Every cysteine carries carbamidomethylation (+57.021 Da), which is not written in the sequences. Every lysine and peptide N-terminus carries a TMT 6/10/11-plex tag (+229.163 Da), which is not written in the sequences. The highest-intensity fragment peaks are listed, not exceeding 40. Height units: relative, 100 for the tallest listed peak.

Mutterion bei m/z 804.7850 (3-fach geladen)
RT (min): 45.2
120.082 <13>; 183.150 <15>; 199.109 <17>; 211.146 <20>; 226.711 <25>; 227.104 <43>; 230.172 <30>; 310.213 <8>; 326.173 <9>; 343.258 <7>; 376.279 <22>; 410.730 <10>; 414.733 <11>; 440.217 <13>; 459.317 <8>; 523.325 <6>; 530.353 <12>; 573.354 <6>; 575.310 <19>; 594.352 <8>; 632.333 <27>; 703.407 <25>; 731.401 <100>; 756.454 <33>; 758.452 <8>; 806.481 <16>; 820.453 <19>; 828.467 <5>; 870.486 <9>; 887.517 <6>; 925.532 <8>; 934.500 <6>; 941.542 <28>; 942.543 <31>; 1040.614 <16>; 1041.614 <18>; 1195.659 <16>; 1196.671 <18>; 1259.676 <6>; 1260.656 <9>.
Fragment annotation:
cleaved tag: 230.17
internal VPL: 310.21
internal PEV: 326.17
y1: 376.28
y5^2: 410.73
internal PEVN: 440.22
y2-CH4SO: 459.32
y2: 523.33
y3-CH4SO: 530.35
b3: 575.31
y3: 594.35
b4: 632.33
a5: 703.41
b5: 731.40
y5-CH4SO: 756.45
y5: 820.45
b6: 828.47
y6-CH4SO: 870.49
y6: 934.50
b7: 941.54
b7 M+1: 942.54
b8: 1040.61
b8 M+1: 1041.61
y9-CH4SO: 1195.66
y9-CH4SO M+1: 1196.67
y9: 1259.68
First choice: MVDGVPLVIPEVNPEAM(+15.99)K
ID confidence: 0.99
Alternative assignments: none found
PTMs: oxidation on M17
Calculated mass: 2411.3210 Da
Explained intensity: 71%
Cleavages seen: 12 of 17
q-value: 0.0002
Neutral mass: 2411.333 Da
Order taken from the database: M1-D3, P10-V12, P14-E15

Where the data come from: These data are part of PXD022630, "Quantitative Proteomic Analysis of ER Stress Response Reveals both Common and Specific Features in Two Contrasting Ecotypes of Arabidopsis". The sample material stems from Arabidopsis thaliana. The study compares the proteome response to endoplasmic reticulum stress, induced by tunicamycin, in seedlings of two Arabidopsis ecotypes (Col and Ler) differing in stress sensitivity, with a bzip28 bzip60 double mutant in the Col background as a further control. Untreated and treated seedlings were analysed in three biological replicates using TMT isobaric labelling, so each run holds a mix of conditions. Sample details: material: whole seedlings. The digest was prepared with trypsin. These are HCD spectra acquired on Q Exactive.